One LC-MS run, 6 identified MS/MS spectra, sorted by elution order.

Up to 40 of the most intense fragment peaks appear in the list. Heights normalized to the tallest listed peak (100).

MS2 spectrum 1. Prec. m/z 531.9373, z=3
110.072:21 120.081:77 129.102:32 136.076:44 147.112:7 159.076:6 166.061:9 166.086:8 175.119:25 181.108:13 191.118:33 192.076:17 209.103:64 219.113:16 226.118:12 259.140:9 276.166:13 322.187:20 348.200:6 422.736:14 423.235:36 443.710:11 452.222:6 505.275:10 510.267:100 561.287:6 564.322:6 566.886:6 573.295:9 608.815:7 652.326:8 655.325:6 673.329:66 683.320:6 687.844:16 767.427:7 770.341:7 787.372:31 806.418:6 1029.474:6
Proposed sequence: AHIK(+114.04)NQNYSFTR at M+1
Confidence: very strong
Theoretical neutral mass: 1591.7855 Da
Neutral mass: 1592.790 Da (M+1 peak)
Interpreted peaks:
110.072 21 imm(H)
120.081 77 imm(F)
129.102 32 unassigned
136.076 44 imm(Y)
147.112 7 unassigned
159.076 6 unassigned
166.061 9 unassigned
166.086 8 unassigned
175.119 25 y1
181.108 13 a2
191.118 33 unassigned
192.076 17 unassigned
209.103 64 b2
219.113 16 unassigned
226.118 12 unassigned
259.140 9 y2-17
276.166 13 y2
322.187 20 b3
348.200 6 unassigned
422.736 14 unassigned
423.235 36 y3
443.710 11 unassigned
452.222 6 b7-17^2
505.275 10 unassigned
510.267 100 y4
561.287 6 unassigned
564.322 6 b4
566.886 6 unassigned
573.295 9 unassigned
608.815 7 unassigned
652.326 8 unassigned
655.325 6 y5-18
673.329 66 y5
683.320 6 unassigned
687.844 16 unassigned
767.427 7 unassigned
770.341 7 y6-17
787.372 31 y6
806.418 6 b6
1029.474 6 y8

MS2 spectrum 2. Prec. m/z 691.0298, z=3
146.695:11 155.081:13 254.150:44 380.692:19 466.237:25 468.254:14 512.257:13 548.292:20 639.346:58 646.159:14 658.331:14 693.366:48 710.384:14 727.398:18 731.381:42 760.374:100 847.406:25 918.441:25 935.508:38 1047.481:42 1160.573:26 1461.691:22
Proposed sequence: ATVPLQSNVIEASPDMK(+114.04)R at M+1
Confidence: strong
Theoretical neutral mass: 2069.0575 Da
Protein's organism: Mus musculus
Neutral mass: 2070.068 Da (M+1 peak)
Interpreted peaks:
146.695 11 unassigned
155.081 13 b2-18
254.150 44 b3-18
380.692 19 y5^2
466.237 25 unassigned
468.254 14 unassigned
512.257 13 unassigned
548.292 20 y3
639.346 58 internal PLQSNV
646.159 14 unassigned
658.331 14 unassigned
693.366 48 unassigned
710.384 14 unassigned
727.398 18 unassigned
731.381 42 unassigned
760.374 100 y5
847.406 25 y6
918.441 25 y7
935.508 38 unassigned
1047.481 42 y8
1160.573 26 y9
1461.691 22 unassigned

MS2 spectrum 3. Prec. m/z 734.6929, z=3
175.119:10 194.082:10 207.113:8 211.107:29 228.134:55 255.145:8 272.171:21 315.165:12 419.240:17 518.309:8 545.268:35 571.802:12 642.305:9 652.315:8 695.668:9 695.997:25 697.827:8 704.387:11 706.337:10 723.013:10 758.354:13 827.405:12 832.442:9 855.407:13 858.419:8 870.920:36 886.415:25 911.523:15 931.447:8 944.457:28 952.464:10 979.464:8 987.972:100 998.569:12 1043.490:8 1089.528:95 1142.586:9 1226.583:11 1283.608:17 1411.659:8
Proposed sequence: VQSFSK(+114.04)QGHPC(+57.02)QWVFPR
Confidence: very strong
Theoretical neutral mass: 2201.0589 Da
Error: -0.9 ppm
Protein's organism: Mus musculus
Neutral mass: 2201.057 Da
Interpreted peaks:
175.119 10 y1
194.082 10 unassigned
207.113 8 unassigned
211.107 29 b2-17
228.134 55 b2
255.145 8 y2-17
272.171 21 y2
315.165 12 b3
419.240 17 y3
518.309 8 y4
545.268 35 y8^2
571.802 12 unassigned
642.305 9 y10^2
652.315 8 unassigned
695.668 9 unassigned
695.997 25 unassigned
697.827 8 y11-17^2
704.387 11 y5
706.337 10 y11^2
723.013 10 unassigned
758.354 13 unassigned
827.405 12 y12^2
832.442 9 y6
855.407 13 unassigned
858.419 8 unassigned
870.920 36 y13^2
886.415 25 unassigned
911.523 15 unassigned
931.447 8 unassigned
944.457 28 y14^2
952.464 10 unassigned
979.464 8 y15-17^2
987.972 100 y15^2
998.569 12 unassigned
1043.490 8 y16-17^2
1089.528 95 y8
1142.586 9 unassigned
1226.583 11 y9
1283.608 17 y10
1411.659 8 y11

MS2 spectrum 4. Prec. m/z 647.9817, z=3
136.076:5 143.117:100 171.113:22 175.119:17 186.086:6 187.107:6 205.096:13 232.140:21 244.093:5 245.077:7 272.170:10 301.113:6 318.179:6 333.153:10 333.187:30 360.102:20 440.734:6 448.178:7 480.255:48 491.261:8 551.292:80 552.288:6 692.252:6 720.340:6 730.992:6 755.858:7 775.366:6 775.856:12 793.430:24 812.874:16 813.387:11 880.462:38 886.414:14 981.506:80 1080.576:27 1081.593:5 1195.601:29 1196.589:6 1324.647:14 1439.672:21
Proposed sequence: GIFGQDEDVTSK(+114.04)AFTGR
Confidence: very strong
Theoretical neutral mass: 1940.9228 Da
Error: +0.2 ppm
Protein's organism: Mus musculus
Neutral mass: 1940.923 Da
Interpreted peaks:
136.076 5 unassigned
143.117 100 a2
171.113 22 b2
175.119 17 y1
186.086 6 internal GQ
187.107 6 unassigned
205.096 13 internal FG
232.140 21 y2
244.093 5 internal QD
245.077 7 internal DE
272.170 10 unassigned
301.113 6 internal GQD
318.179 6 b3
333.153 10 internal FGQ
333.187 30 y3
360.102 20 internal DED
440.734 6 y7^2
448.178 7 internal FGQD
480.255 48 y4
491.261 8 y8^2
551.292 80 y5
552.288 6 unassigned
692.252 6 unassigned
720.340 6 y12^2
730.992 6 unassigned
755.858 7 unassigned
775.366 6 y13-18^2
775.856 12 y13-17^2
793.430 24 y6
812.874 16 y14^2
813.387 11 unassigned
880.462 38 y7
886.414 14 y15^2
981.506 80 y8
1080.576 27 y9
1081.593 5 unassigned
1195.601 29 y10
1196.589 6 unassigned
1324.647 14 y11
1439.672 21 y12

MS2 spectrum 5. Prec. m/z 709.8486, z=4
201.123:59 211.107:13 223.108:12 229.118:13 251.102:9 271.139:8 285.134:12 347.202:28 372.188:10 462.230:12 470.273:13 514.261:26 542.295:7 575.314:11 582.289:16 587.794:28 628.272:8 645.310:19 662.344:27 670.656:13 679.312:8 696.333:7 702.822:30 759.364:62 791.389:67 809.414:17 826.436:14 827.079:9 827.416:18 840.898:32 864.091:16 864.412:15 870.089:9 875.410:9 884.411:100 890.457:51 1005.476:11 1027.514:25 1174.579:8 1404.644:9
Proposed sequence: EVEK(+114.04)NLK(+114.04)SYLDDFHVESIDTAR
Confidence: strong
Theoretical neutral mass: 2835.3675 Da
Error: -0.8 ppm
Neutral mass: 2835.365 Da
Interpreted peaks:
201.123 59 a2
211.107 13 b2-18
223.108 12 y4-17^2
229.118 13 b2
251.102 9 internal SY
271.139 8 unassigned
285.134 12 internal FH
347.202 28 y3
372.188 10 internal EK(+114.04)
462.230 12 y4
470.273 13 internal K(+114.04)NL
514.261 26 y9^2
542.295 7 unassigned
575.314 11 y5
582.289 16 b4-18
587.794 28 y10^2
628.272 8 unassigned
645.310 19 y11^2
662.344 27 y6
670.656 13 y16^3
679.312 8 unassigned
696.333 7 b5-18
702.822 30 y12^2
759.364 62 y13^2
791.389 67 y7
809.414 17 b6-18
826.436 14 unassigned
827.079 9 y19^3
827.416 18 b6
840.898 32 y14^2
864.091 16 unassigned
864.412 15 b20^3
870.089 9 y20^3
875.410 9 y15-18^2
884.411 100 y15^2
890.457 51 y8
1005.476 11 y16^2
1027.514 25 y9
1174.579 8 y10
1404.644 9 y12

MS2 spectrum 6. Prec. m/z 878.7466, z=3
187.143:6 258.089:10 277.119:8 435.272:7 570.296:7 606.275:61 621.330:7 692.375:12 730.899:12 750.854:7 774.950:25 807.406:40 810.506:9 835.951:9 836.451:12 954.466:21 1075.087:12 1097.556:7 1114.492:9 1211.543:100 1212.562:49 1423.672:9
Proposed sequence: AAQGK(+114.04)FVTTEFEPC(+57.02)FDAADFIR
Confidence: strong
Theoretical neutral mass: 2633.2220 Da
Error: -1.5 ppm
Protein's organism: Mus musculus
Neutral mass: 2633.218 Da
Interpreted peaks:
187.143 6 unassigned
258.089 10 internal PC(+57.02)
277.119 8 internal EF
435.272 7 y3
570.296 7 b5
606.275 61 y10^2
621.330 7 y5
692.375 12 y6
730.899 12 unassigned
750.854 7 unassigned
774.950 25 unassigned
807.406 40 y7
810.506 9 unassigned
835.951 9 unassigned
836.451 12 unassigned
954.466 21 y8
1075.087 12 unassigned
1097.556 7 unassigned
1114.492 9 y9
1211.543 100 y10
1212.562 49 unassigned
1423.672 9 b12

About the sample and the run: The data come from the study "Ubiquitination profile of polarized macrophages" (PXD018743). Organism: Mus musculus. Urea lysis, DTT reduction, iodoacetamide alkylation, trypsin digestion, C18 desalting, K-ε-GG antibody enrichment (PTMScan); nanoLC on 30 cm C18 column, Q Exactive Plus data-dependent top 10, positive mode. Sample conditions: material: macrophages; treatment: lipopolysaccharide; extract: K-ε-GG ubiquitin remnant peptide enrichment. The protease here was trypsin. The spectra were recorded with HCD fragmentation.